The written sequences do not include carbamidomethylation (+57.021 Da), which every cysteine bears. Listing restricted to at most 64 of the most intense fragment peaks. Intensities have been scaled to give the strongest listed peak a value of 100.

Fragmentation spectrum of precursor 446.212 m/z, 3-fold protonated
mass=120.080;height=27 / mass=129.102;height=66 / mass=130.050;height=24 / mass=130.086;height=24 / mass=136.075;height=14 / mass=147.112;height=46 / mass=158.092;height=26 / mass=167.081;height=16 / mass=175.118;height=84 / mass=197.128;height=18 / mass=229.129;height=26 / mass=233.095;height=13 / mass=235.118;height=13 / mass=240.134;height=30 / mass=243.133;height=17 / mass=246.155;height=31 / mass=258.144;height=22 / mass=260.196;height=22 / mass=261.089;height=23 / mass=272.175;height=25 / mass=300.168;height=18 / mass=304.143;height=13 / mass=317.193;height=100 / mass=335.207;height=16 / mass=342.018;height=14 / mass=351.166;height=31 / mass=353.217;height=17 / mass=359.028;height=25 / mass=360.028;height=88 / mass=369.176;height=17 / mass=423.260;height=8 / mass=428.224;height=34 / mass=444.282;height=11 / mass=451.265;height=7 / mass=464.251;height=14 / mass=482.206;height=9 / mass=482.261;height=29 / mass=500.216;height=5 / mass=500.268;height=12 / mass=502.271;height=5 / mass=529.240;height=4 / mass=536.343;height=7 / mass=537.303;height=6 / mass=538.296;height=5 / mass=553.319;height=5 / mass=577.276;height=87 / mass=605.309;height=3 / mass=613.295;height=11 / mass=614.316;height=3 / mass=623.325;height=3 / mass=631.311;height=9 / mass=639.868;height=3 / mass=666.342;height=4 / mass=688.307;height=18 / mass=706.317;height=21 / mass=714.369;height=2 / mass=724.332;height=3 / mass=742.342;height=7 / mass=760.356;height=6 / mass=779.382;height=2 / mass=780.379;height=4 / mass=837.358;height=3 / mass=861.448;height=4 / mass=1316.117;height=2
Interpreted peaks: 158.092 [y1-NH3]; 175.118 [y1]; 229.129 [y2-NH3]; 233.095 [internal EM-CO]; 240.134 [b2-H2O]; 243.133 [internal LE]; 246.155 [y2]; 258.144 [b2]; 261.089 [internal EM]; 300.168 [y3-NH3]; 317.193 [y3]; 353.217 [b3-H2O]; 428.224 [y4-H2O]; 482.261 [b4-H2O]; 500.268 [b4]; 502.271 [internal KLEM]; 577.276 [y5]; 613.295 [b5-H2O]; 631.311 [b5]; 688.307 [y6-H2O]; 706.317 [y6]; 742.342 [b6-H2O]; 760.356 [b6]; 837.358 [y7]
Leading candidate: EKLEMEMEAAR
Est. probability: 99%
Elemental formula: C54H93N15O20S2
Calculated monoisotopic mass: 1335.6163 Da
Bond coverage: 7 of 10
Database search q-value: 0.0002

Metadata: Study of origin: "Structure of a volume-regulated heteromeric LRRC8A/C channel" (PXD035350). Species in the dataset: Homo sapiens and Mus musculus. Affinity-purified LRRC8A/C volume-regulated anion channel complexes from HEK293 cells (endogenous or overexpressed) were analysed by targeted mass spectrometry. Heavy-labelled reference peptides were used to determine the absolute ratio of LRRC8A to LRRC8C subunits. Proteins were proteolysed with trypsin. Recorded on Orbitrap Exploris 480.